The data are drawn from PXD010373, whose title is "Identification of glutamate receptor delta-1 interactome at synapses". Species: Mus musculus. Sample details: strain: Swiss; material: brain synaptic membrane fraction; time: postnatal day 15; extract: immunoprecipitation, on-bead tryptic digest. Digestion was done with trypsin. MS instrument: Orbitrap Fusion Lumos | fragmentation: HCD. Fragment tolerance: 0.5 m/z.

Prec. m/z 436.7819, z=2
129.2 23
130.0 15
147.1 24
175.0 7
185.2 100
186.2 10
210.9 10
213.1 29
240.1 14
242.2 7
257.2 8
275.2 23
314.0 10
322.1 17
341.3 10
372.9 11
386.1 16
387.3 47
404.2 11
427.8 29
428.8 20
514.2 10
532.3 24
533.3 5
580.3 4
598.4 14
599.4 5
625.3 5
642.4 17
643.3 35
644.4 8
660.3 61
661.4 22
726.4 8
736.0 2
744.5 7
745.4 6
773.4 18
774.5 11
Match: VIQKEKK
Confidence: confident
Elemental formula: C39H73N11O11 | Calculated mass: 871.5491 Da | Mass error: +0.2 ppm | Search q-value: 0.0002 | Source protein: Sodium/potassium-transporting ATPase subunit beta-2 (Atp1b2, P14231) | Residues: 2-8 | Measured neutral mass: 871.549 Da | Order taken from the database: none
Matched peaks:
129.2 23 unknown
130.0 15 unknown
147.1 24 y1
175.0 7 unknown
185.2 100 a2
186.2 10 unknown
210.9 10 unknown
213.1 29 b2
240.1 14 unknown
242.2 7 unknown
257.2 8 y2-H2O
275.2 23 y2
314.0 10 unknown
322.1 17 unknown
341.3 10 b3
372.9 11 unknown
386.1 16 unknown
387.3 47 y6²⁺
404.2 11 y3
427.8 29 precursor-H2O²⁺
428.8 20 unknown
514.2 10 unknown
532.3 24 y4
533.3 5 y4 iso1
580.3 4 b5-H2O
598.4 14 b5
599.4 5 b5 iso1
625.3 5 unknown
642.4 17 y5-H2O
643.3 35 y5-NH3
644.4 8 y5-NH3 iso1
660.3 61 y5
661.4 22 y5 iso1
726.4 8 b6
736.0 2 unknown
744.5 7 unknown
745.4 6 unknown
773.4 18 y6
774.5 11 y6 iso1